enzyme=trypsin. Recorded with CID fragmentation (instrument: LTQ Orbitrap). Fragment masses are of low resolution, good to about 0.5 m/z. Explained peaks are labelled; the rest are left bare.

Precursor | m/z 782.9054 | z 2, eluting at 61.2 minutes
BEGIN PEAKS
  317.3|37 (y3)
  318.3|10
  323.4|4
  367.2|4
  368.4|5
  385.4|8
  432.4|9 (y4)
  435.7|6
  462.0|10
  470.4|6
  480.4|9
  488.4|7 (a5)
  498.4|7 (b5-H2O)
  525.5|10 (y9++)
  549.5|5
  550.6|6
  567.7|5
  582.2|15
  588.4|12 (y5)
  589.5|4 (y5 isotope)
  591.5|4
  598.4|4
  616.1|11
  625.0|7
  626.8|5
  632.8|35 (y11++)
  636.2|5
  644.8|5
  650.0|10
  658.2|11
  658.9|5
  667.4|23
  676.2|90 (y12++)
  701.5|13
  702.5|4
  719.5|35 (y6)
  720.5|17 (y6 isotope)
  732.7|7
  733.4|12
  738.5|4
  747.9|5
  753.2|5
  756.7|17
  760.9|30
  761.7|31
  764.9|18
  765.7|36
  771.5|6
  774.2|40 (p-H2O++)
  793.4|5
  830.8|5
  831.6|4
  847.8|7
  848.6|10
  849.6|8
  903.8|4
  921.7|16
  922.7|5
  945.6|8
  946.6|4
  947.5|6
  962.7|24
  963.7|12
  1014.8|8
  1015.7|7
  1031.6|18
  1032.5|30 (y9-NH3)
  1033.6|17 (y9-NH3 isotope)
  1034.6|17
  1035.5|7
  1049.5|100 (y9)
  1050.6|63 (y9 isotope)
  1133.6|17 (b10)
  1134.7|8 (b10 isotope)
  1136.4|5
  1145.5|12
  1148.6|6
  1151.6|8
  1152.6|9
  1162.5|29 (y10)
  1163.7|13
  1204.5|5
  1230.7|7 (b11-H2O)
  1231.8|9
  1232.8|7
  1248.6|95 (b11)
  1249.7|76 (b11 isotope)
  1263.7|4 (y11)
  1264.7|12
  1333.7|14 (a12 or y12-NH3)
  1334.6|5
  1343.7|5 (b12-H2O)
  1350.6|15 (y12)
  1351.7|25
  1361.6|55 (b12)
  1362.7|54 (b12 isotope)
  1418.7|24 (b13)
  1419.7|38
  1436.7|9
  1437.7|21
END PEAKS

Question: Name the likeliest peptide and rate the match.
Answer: TLSTISNEMRDLGK 99%

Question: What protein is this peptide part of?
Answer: Acetyltransferase component of pyruvate dehydrogenase complex (E0H31_08300, A0A8G2MST9, Rhizobium leguminosarum), residues 339 to 352.

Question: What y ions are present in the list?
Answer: y3, y4, y5, y6, y9, y10, y11 and y12.

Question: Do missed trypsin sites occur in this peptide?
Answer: The chain stayed uncut after R10, which makes 1.